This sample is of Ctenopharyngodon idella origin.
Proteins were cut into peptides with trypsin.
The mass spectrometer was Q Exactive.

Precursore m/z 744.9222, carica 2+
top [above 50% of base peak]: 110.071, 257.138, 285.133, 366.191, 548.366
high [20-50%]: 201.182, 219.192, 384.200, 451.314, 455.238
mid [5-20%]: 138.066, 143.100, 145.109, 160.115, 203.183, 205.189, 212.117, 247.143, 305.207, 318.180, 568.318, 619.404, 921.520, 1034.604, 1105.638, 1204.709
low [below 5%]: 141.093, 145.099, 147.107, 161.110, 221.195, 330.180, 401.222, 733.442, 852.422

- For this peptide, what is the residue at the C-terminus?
  It is lysine (K).

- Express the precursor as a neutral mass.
  1487.830 Da. Working: subtract the proton mass 1.00728 from the m/z, then multiply by 2.

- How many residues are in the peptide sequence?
  11 amino acid residues.

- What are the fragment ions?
  Imm-H (110.071) | FV internal (247.143) | a2+ (257.138) | b2+ (285.133) | whole tag (305.207) | FVA internal (318.180) | b3-H2O+ (366.191) | b3+ (384.200) | y1+ (451.314) | b4+ (455.238) | y2+ (548.366) | b5+ (568.318) | y3+ (619.404) | y4+ (733.442) | b8-H2O+ (852.422) | y6+ (921.520) | y7+ (1034.604) | y8+ (1105.638) | y9+ (1204.709)

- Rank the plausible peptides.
  HFVALSTNAPK(+304.21)
Estimated confidence: 90%

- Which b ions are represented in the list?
  b2, b3, b4 and b5.

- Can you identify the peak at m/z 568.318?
  The signal at m/z 568.318 corresponds to b5+, namely the first 5 residues (HFVAL), charge 1+.

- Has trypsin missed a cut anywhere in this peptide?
  No.

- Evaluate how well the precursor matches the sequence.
  The calculated m/z equals 744.9274; accordingly, the error equals -7.0 ppm.